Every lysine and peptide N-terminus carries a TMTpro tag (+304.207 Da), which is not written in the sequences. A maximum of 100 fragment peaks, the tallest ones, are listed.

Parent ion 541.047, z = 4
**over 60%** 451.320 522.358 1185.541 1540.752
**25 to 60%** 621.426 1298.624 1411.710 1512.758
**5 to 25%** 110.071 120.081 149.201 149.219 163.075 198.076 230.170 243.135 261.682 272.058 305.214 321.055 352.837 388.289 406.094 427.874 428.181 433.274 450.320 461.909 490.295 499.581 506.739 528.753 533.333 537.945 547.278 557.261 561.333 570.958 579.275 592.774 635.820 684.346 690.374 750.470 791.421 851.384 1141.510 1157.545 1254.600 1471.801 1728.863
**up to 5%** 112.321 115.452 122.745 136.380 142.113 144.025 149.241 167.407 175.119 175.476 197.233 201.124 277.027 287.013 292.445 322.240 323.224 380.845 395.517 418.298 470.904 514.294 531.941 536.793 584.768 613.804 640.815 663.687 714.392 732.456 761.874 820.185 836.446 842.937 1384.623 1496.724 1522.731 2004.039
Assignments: y2 (522.358) | b8 (1185.541) | b11 (1540.752) | y1 (451.320) | b9 (1298.624) | y3 (621.426) | a11 (1512.758) | b10 (1411.710) | b2 (490.295) | a8 (1157.545) | whole tag (305.214) | b3 (561.333) | b4 (690.374) | y10 (1471.801) | b1 (433.274) | y4 (750.470) | a3 (533.333) | b5 (791.421) | internal LE (243.135) | y2^2 (261.682) | b11-H2O (1522.731) | y4-H2O (732.456) | p-NH3^4 (536.793) | y12^2 (836.446) | internal TV (201.124)
Peptide matches:
1. QGAETVQELLEVAK with a calcium ion in place of two protons (+37.947 Da); the site is not settled - high
From protein: Ectonucleoside triphosphate diphosphohydrolase 5 (Entpd5, Q9WUZ9)
Protein positions: 98-111
Species: Mus musculus

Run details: The sample was taken from Mus musculus. Conditions of this sample: strain: C57BL/6J; genotype: wild type; mixed in run: ages 6, 15, 24 and 30 months. Proteins were digested with trypsin. Which instrument? Orbitrap Fusion Lumos.